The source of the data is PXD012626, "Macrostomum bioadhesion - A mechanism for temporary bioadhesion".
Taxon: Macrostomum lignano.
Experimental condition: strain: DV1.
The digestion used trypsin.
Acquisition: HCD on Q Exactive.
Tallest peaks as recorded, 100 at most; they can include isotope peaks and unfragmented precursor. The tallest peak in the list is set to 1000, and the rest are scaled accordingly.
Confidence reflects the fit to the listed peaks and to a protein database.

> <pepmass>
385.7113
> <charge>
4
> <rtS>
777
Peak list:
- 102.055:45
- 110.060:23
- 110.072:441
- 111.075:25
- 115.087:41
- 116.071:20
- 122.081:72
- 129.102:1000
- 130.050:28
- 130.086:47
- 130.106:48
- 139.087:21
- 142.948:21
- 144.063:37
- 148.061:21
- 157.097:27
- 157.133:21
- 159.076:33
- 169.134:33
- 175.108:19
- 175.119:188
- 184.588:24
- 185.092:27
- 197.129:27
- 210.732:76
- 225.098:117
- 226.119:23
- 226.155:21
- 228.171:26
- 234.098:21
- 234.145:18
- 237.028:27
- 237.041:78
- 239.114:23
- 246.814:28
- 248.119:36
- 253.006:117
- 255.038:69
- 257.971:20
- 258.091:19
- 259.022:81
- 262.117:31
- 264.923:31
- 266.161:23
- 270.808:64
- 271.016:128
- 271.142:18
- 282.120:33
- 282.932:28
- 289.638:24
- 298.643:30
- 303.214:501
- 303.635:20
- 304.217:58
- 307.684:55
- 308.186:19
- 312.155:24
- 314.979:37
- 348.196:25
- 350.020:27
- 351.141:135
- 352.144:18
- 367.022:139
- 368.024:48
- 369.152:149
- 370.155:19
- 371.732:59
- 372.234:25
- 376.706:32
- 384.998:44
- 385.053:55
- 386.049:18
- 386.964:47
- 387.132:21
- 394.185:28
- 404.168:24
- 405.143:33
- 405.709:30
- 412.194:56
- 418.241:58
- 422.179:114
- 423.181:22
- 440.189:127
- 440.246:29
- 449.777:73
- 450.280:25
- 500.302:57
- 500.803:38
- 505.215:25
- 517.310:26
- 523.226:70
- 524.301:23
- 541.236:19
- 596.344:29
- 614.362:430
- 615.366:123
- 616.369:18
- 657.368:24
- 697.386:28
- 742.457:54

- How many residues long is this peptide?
  15 amino acid residues.

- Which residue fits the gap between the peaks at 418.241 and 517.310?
  Gap of 99.069 observed, consistent with residue mass 99.068 for valine (V).

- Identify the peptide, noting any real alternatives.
  HSGSATTGVKPVDKR [99%]

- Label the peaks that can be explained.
  m/z 175.119: y1
m/z 303.214: y2
m/z 418.241: y3
m/z 517.310: y4
m/z 614.362: y5
m/z 307.684: y5++
m/z 742.457: y6
m/z 371.732: y6++
m/z 449.777: y8++
m/z 500.302: y9++
m/z 225.098: b2
m/z 282.120: b3
m/z 369.152: b4
m/z 440.189: b5
m/z 541.236: b6
m/z 351.141: b4-H2O
m/z 422.179: b5-H2O
m/z 523.226: b6-H2O
m/z 262.117: b6-H2O++
m/z 412.194: a5
m/z 129.102: int. GV-CO
m/z 157.097: int. GV
m/z 159.076: int. SA
m/z 169.134: int. PV-CO
m/z 197.129: int. PV
m/z 226.155: int. KP
m/z 228.171: int. VK
m/z 312.155: int. PVD
m/z 110.072: imm H
m/z 111.075: imm H isotope
m/z 130.106: int. GV-CO isotope
m/z 304.217: y2 isotope
m/z 308.186: y5++ isotope
m/z 352.144: b4-H2O isotope
m/z 370.155: b4 isotope
m/z 372.234: y6++ isotope
m/z 423.181: b5-H2O isotope
m/z 450.280: y8++ isotope
m/z 500.803: y9++ isotope
m/z 615.366: y5 isotope
m/z 616.369: y5 2nd isotope

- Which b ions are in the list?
  b2, b3, b4, b5 and b6.